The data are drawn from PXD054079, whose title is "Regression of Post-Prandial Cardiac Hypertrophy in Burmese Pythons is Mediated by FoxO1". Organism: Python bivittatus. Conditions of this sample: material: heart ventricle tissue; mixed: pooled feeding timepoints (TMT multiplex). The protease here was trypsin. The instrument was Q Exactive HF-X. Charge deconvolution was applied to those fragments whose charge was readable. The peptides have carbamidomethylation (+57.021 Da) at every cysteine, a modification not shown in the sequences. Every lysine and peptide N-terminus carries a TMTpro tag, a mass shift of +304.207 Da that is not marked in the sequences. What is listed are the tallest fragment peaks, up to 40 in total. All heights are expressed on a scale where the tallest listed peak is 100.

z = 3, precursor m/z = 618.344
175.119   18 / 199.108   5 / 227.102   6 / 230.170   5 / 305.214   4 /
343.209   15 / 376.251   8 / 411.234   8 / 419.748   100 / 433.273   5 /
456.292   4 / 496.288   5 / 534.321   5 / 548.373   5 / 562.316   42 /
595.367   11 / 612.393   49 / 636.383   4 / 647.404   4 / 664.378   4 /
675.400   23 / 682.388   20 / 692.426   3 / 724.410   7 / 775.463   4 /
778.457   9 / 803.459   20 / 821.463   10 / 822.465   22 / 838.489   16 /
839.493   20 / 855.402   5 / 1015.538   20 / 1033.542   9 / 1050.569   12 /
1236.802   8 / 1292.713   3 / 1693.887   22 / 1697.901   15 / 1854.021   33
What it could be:
- AGELQPDPELRPAR (confidence 99%)
Calculated monoisotopic mass: 1852.0128 Da; Backbone bonds with an ion: 9 of 13; Protein match: D-amino-acid oxidase (DAO, A0A9F2WI20); Location: 186-199; Order not shown by the fragments: P6-D7, P8-E9, L10-R11, P12-A13
Assignments:
175.12	y1
199.11	int PE-CO
227.10	int PE
305.21	whole tag
343.21	y3
376.25	b1
411.23	y7-NH3^2
419.75	y7^2
433.27	b2
496.29	int PELR
534.32	a3
562.32	b3
595.37	y5-NH3
612.39	y5
647.40	a4
664.38	int PELRPA
675.40	b4
724.41	y6-NH3
775.46	a5
803.46	b5
821.46	y7-NH3
838.49	y7
1015.54	b7
1033.54	y9-NH3
1050.57	y9